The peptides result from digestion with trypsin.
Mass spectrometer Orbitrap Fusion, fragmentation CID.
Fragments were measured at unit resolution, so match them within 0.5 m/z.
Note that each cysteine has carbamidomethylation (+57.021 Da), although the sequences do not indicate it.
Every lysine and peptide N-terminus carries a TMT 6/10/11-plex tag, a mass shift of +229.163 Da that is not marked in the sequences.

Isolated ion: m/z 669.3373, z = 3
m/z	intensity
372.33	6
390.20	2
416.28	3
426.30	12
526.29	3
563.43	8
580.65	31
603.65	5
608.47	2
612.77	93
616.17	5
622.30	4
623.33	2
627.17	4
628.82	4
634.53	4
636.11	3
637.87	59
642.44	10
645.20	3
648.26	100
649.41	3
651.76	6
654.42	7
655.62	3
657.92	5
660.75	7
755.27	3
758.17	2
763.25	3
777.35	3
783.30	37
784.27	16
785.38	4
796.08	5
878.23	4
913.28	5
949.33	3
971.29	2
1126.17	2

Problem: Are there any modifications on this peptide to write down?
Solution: Yes, the peptide carries oxidation on M11.

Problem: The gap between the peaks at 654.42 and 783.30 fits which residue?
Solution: The residue matching the gap of 128.88 is glutamate (E), residue mass 129.04.

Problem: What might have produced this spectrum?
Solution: AAPGQEPPEHM(+15.99)AELQR (high)

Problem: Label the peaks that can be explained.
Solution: 372.33: b2, 416.28: y3, 526.29: b4, 563.43: y15-H2O+++ or y9++, 612.77: y10++, 616.17: y5, 622.30: b10++, 654.42: b5, 655.62: b5 isotope, 763.25: y6, 783.30: b6, 784.27: b6 isotope, 796.08: b13++

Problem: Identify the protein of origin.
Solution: Sulfhydryl oxidase 1 (QSOX1, O00391), residues 615 to 630.